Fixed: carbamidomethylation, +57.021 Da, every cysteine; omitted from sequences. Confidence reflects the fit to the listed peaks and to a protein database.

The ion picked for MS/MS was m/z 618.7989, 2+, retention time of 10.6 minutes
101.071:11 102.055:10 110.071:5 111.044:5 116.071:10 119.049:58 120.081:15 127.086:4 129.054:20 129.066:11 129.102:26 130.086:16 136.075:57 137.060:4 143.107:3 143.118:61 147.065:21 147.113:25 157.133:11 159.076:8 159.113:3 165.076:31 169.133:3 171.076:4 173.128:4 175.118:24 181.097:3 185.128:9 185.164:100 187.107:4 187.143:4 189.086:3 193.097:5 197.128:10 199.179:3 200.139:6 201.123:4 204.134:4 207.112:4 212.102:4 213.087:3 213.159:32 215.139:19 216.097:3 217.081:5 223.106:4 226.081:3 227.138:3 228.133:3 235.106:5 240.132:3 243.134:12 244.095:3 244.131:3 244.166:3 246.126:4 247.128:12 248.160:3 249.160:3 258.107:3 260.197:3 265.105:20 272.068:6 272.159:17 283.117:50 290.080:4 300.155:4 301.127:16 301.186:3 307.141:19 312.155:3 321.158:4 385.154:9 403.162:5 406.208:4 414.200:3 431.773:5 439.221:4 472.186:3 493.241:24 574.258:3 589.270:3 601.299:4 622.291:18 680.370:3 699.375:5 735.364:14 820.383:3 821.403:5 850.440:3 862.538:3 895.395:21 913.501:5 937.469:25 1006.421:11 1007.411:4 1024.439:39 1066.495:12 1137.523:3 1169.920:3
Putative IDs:
  VIECLESVCK	0.99
Calculated mass: 1235.5890 Da | Explained intensity: 34% | Bond coverage: 9 of 9 | From protein: Uncharacterized protein (gxcA, Q54YZ6) | Position in protein: 114-123 | Taxon: Dictyostelium discoideum
Fragment annotation: 147.11 [y1 +K], 307.14 [y2 +C], 406.21 [y3 +V], 493.24 [y4 +S], 622.29 [y5 +E], 735.36 [y6 +L], 895.40 [y7 +C], 1024.44 [y8 +E], 1137.52 [y9 +I], 213.16 [b2 +VI], 129.10 [y1-18], 130.09 [y1-17], 1006.42 [y8-18], 1007.41 [y8-17], 185.16 [a2], 385.15 [internal IEC-18], 403.16 [internal IEC], 102.06 [imm. E]

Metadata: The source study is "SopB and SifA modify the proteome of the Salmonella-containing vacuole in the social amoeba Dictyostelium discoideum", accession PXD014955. Organisms in this study: Dictyostelium discoideum and Salmonella enterica subsp. enterica serovar Typhimurium str. 14028S. Recorded for this sample: fraction: gel slice 3. Digestion of the proteins employed trypsin. The fragmentation method was HCD, and the measurements were made on Q Exactive.